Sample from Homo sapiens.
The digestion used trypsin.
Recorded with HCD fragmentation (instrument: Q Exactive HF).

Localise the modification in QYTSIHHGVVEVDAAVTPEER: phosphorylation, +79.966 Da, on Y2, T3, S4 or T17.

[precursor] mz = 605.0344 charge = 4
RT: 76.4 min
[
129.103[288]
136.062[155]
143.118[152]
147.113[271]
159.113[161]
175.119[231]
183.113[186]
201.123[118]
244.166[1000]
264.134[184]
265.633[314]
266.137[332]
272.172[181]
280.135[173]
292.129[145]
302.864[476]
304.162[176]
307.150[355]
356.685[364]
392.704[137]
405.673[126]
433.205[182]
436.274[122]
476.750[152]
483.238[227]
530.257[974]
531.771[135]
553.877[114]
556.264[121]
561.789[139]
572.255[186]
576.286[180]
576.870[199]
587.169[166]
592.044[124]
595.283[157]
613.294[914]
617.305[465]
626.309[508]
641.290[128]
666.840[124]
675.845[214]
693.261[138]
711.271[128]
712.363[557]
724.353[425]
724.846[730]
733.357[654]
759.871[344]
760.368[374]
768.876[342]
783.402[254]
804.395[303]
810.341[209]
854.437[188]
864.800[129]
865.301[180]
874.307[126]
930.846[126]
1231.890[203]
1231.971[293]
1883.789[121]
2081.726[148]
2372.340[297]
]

T17, not S4, is consistent with b11^2 at 626.309, b13^2 at 733.357 and b14^2 at 768.876. Looking at b11^2 at 626.309, b13^2 at 733.357 and b14^2 at 768.876, the match is with T17, not with T3. T17, not Y2, is consistent with b11^2 at 626.309, b13^2 at 733.357 and b14^2 at 768.876. With the modification at T17, the peptide reads QYTSIHHGVVEVDAAVT[+79.9663]PEER.

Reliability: almost certain, 99%
Labelled peaks:
| m/z | ion |
|---|---|
| 175.12 | y1 |
| 183.11 | int. SI-H2O |
| 201.12 | int. SI |
| 264.13 | a2 |
| 265.63 | y4^2 |
| 292.13 | b2 |
| 304.16 | y2 |
| 307.15 | y5-H3PO4^2 |
| 356.69 | y6-H3PO4^2 |
| 405.67 | y6^2 |
| 433.21 | y3 |
| 530.26 | y4 |
| 561.79 | b10^2 |
| 613.29 | y5-H3PO4 |
| 617.31 | b11-H2O^2 |
| 626.31 | b11^2 |
| 666.84 | b12-H2O^2 |
| 675.85 | b12^2 |
| 693.26 | y5-H2O |
| 711.27 | y5 |
| 712.36 | y6-H3PO4 |
| 724.35 | b13-H2O^2 |
| 724.85 | b13-NH3^2 |
| 733.36 | b13^2 |
| 759.87 | b14-H2O^2 |
| 760.37 | b14-NH3^2 |
| 768.88 | b14^2 |
| 783.40 | y7-H3PO4 |
| 804.40 | b15^2 |
| 810.34 | y6 |
| 854.44 | y8-H3PO4 |